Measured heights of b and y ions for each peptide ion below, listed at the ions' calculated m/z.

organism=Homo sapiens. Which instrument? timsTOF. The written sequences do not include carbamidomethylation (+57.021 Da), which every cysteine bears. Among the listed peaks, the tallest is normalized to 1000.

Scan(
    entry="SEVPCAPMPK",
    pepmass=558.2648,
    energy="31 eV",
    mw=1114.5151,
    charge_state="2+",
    mz_array=[217.082,316.150,472.259,543.296,644.271,703.327,800.379,872.364,899.448],
    intensity_array=[200,388,483,239,116,164,1000,84,312],
    ann=["b2","b3","y4","y5","b6","y6","y7","b8","y8"]
)

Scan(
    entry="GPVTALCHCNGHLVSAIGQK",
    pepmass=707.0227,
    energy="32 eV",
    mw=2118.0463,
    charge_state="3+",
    mz_array=[426.235,505.293,603.346,652.785,702.414,710.859,758.861,790.875,815.499,847.417,882.935,933.459],
    intensity_array=[328,459,392,328,1000,294,255,332,221,438,511,468],
    ann=["b5","y10(2+)","y6","b12(2+)","y7","y13(2+)","b14(2+)","y14(2+)","y8","y15(2+)","y16(2+)","y17(2+)"]
)

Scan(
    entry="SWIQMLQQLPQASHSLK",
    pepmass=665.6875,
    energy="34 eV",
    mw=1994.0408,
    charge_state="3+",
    mz_array=[274.119,347.229,387.203,434.238,484.288,490.780,515.261,554.809,571.320,618.838,642.357,646.302,675.380,740.901,759.386,770.416,804.930,861.472,867.468,868.433,887.444,980.552,1015.503,1108.611,1225.640,1236.670,1349.754],
    intensity_array=[1000,167,111,252,205,417,66,370,375,238,167,203,212,278,165,141,196,73,592,113,123,182,113,186,191,123,104],
    ann=["b2","y3","b3","y8(2+)","y4","y9(2+)","b4","y10(2+)","y5","y11(2+)","y6","b5","y12(2+)","y13(2+)","b6","y7","y14(2+)","y15(2+)","y8","b15(2+)","b7","y9","b8","y10","b10","y11","y12"]
)

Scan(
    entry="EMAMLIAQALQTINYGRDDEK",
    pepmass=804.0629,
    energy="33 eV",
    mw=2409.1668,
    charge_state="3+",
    mz_array=[261.090,276.155,332.127,463.168,576.252,605.789,669.818,689.336,719.332,726.360,760.373,761.878,825.908,861.426,882.395,888.432,917.968,974.510,996.438,1010.503,1040.031,1072.553,1075.549,1109.522],
    intensity_array=[557,525,595,778,690,848,1000,329,449,633,222,652,722,912,684,506,1000,778,449,354,462,272,316,620],
    ann=["b2","y2","b3","b4","b5","y10(2+)","y11(2+)","b6","y6","y12(2+)","b7","y13(2+)","y14(2+)","y15(2+)","y7","b8","y16(2+)","y17(2+)","y8","b18(2+)","y18(2+)","b10","y19(2+)","y9"]
)

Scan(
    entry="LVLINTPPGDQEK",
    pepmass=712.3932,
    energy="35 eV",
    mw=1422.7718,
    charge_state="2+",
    mz_array=[213.160,276.155,326.244,404.214,439.328,519.241,553.371,576.262,654.419,673.315,751.471,770.368,871.416,985.458,1098.543,1148.631,1211.627,1277.674,1310.695],
    intensity_array=[438,272,359,103,245,338,121,469,214,210,183,1000,200,662,255,266,210,76,103],
    ann=["b2","y2","b3","y3","b4","y4","b5","y5","b6","y6","b7","y7","y8","y9","y10","b11","y11","b12","y12"]
)

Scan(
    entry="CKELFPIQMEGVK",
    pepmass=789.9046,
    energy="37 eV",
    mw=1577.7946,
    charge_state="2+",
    mz_array=[289.133,418.175,432.245,531.260,678.328,691.344,901.481,1048.550,1161.634,1290.676],
    intensity_array=[598,455,466,534,1000,249,259,540,444,259],
    ann=["b2","b3","y4","b4","b5","y6","y8","y9","y10","y11"]
)

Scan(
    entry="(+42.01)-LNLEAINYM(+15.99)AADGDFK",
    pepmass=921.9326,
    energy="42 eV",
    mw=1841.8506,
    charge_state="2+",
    mz_array=[270.145,294.181,383.229,409.208,466.230,512.271,581.257,583.309,652.294,696.393,723.331,810.436,870.366,973.499,1033.430,1120.534,1147.472,1191.571,1260.557,1262.609,1331.594,1460.636,1549.684],
    intensity_array=[396,392,502,149,424,1000,255,886,294,878,318,420,529,212,329,353,667,165,357,235,196,333,200],
    ann=["b2","y2","b3","y3","y4","b4","y5","b5","y6","b6","y7","b7","y8","b8","y9","b9","y10","b10","y11","b11","y12","y13","b14"]
)

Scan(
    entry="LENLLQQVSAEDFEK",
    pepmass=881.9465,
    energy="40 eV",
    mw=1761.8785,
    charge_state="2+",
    mz_array=[243.134,276.155,357.177,423.224,470.261,538.251,583.345,667.293,711.404,738.330,825.362,839.462,924.431,938.531,1025.563,1052.490,1096.600,1180.548,1293.632,1487.738],
    intensity_array=[315,417,1000,585,645,380,629,178,193,405,333,274,240,227,131,324,209,542,206,84],
    ann=["b2","y2","b3","y3","b4","y4","b5","y5","b6","y6","y7","b7","y8","b8","b9","y9","b10","y10","y11","b13"]
)

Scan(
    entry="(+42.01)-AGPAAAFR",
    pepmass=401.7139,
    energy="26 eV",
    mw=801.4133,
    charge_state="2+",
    mz_array=[339.166,393.224,464.262,535.299,632.352,689.373],
    intensity_array=[373,554,1000,637,311,207],
    ann=["b4","y3","y4","y5","y6","y7"]
)

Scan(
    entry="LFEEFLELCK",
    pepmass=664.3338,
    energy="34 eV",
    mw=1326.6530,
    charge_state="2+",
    mz_array=[261.160,307.143,390.202,420.228,519.245,549.270,662.354,666.313,809.423,908.440,938.465,1021.524,1067.508,1214.576],
    intensity_array=[181,585,341,97,154,528,589,100,749,207,1000,227,649,154],
    ann=["b2","y2","b3","y3","b4","y4","y5","b5","y6","b7","y7","b8","y8","y9"]
)

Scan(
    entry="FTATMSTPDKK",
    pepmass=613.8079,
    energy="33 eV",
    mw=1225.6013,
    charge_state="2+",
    mz_array=[249.123,275.208,421.208,487.287,552.249,588.335,639.281,675.367,806.408,907.455,978.492,1079.540],
    intensity_array=[424,448,314,227,582,407,297,558,791,1000,709,924],
    ann=["b2","y2","b4","y4","b5","y5","b6","y6","y7","y8","y9","y10"]
)

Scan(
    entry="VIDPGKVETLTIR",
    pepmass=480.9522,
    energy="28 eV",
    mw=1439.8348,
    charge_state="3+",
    mz_array=[213.160,389.251,480.298,502.335,508.809,557.335,603.382,614.848,633.869,671.390,732.425,831.493,959.588,1016.610],
    intensity_array=[500,540,406,250,1000,772,130,353,487,241,442,357,263,205],
    ann=["b2","y3","y8(2+)","y4","y9(2+)","y10(2+)","y5","y11(2+)","b12(2+)","y12(2+)","y6","y7","y8","y9"]
)

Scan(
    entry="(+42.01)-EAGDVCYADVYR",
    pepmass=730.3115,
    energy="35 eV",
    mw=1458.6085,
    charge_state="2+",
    mz_array=[243.098,338.182,415.146,437.251,514.214,552.278,623.315,674.245,786.378,837.308,908.345,946.409,1023.372,1045.477,1160.504,1217.526,1288.563],
    intensity_array=[166,204,1000,329,108,928,376,191,600,135,102,520,152,218,309,235,232],
    ann=["b2","y2","b4","y3","b5","y4","y5","b6","y6","b7","b8","y7","b9","y8","y9","y10","y11"]
)